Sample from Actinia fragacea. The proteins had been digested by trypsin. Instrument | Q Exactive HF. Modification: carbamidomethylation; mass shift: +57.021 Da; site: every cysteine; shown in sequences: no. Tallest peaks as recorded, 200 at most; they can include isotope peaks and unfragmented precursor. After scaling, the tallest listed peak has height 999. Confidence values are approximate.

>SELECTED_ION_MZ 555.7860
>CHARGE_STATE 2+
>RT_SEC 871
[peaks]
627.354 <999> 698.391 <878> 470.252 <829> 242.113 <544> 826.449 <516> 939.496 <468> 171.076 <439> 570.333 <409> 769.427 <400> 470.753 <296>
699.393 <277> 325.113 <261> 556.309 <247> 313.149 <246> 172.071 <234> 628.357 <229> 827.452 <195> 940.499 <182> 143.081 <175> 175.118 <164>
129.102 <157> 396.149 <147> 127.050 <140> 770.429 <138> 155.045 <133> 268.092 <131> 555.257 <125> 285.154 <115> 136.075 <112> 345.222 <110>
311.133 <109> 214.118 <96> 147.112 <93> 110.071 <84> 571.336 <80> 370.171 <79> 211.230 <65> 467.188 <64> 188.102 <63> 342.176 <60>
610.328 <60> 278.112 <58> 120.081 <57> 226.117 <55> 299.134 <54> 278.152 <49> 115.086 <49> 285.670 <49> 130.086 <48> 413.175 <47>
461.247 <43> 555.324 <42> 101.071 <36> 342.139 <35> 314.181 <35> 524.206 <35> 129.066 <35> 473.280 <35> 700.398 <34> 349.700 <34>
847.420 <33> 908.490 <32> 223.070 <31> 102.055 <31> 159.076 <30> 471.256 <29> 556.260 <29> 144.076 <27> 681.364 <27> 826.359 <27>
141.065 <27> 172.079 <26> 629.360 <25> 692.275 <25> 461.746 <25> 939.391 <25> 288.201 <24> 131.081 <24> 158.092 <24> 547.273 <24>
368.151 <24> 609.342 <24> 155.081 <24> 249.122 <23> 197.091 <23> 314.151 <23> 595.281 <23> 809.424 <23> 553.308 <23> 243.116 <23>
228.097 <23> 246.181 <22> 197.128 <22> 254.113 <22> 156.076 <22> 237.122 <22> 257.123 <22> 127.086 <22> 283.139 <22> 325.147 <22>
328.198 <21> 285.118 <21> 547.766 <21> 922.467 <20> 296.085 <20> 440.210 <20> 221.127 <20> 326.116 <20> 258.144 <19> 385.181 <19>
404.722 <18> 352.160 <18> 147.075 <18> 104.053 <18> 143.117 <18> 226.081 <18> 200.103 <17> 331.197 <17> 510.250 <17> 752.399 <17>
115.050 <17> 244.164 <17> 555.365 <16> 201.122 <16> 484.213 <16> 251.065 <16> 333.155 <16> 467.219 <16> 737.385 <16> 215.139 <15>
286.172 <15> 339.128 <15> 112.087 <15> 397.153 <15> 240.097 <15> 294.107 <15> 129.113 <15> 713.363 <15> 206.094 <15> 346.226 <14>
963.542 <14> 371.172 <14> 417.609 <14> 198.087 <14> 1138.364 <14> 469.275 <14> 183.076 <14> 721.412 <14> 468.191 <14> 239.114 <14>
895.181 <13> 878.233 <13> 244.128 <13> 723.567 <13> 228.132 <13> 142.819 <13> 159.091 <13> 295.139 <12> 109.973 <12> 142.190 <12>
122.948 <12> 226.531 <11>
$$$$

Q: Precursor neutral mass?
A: It is 1109.557 Da, since (m/z − 1.00728) × 2 gives that value.

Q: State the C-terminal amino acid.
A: Arginine, written R.

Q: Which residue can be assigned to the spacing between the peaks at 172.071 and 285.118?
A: They sit 113.047 apart, and that matches proline (P) with oxidation (residue mass 113.048).

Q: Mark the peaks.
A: 175.118 [y1 +R]; 288.201 [y2 +L]; 345.222 [y3 +G]; 473.280 [y4 +Q]; 570.333 [y5 +P]; 627.354 [y6 +G]; 314.181 [y6^2+]; 698.391 [y7 +A]; 349.700 [y7^2+]; 769.427 [y8 +A]; 826.449 [y9 +G]; 939.496 [y10 +P[+15.9949]]; 470.252 [y10^2+]; 172.071 [b2 +GN]; 285.118 [b3 +P[+15.9949]]; 342.139 [b4 +G]; 413.175 [b5 +A]; 484.213 [b6 +A]; 158.092 [y1-17]; 328.198 [y3-17]; 553.308 [y5-17]; 610.328 [y6-17]; 681.364 [y7-17]; 752.399 [y8-17]; 809.424 [y9-17]; 922.467 [y10-17]; 155.045 [b2-17]; 268.092 [b3-17]; 325.113 [b4-17]; 396.149 [b5-17]; 467.188 [b6-17]; 524.206 [b7-17]; 144.076 [a2]; 257.123 [a3]; 385.181 [a5]; 547.273 [p-17^2+]; 115.086 [internal AA-28]; 127.086 [internal GP-28]; 129.066 [internal GA]; 143.081 [internal AA]; 155.081 [internal GP]; 171.076 [internal P[+15.9949]G]; 200.103 [internal GAA]; 226.117 [internal PQ]; 228.097 [internal NP[+15.9949]]; 242.113 [internal P[+15.9949]GA]; 283.139 [internal GPQ]; 313.149 [internal P[+15.9949]GAA]; 370.171 [internal P[+15.9949]GAAG]; 467.219 [internal P[+15.9949]GAAGP]; 101.071 [immonium Q]; 112.087 [immonium R-17]; 129.113 [immonium R]; 172.079 [internal P[+15.9949]G iso1]; 243.116 [internal P[+15.9949]GA iso1]; 314.151 [internal P[+15.9949]GAA iso1]; 326.116 [b4-17 iso1]; 346.226 [y3 iso1]; 371.172 [internal P[+15.9949]GAAG iso1]; 397.153 [b5-17 iso1]; 468.191 [b6-17 iso1]; 470.753 [y10^2+ iso1]; 471.256 [y10^2+ iso2]; 571.336 [y5 iso1]; 628.357 [y6 iso1]; 629.360 [y6 iso2]; 699.393 [y7 iso1]; 700.398 [y7 iso2]; 770.429 [y8 iso1]; 827.452 [y9 iso1]; 940.499 [y10 iso1]

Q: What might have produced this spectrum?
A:
1. GNP[+15.9949]GAAGPQGLR, probability 0.90

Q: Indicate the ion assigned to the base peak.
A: The ion y6 accounts for m/z 627.354: the last 6 residues (GPQGLR), charge 1+.

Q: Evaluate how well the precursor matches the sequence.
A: The calculated m/z equals 555.7862; accordingly, the error equals -0.3 ppm.

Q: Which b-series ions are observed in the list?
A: b2, b3, b4, b5 and b6.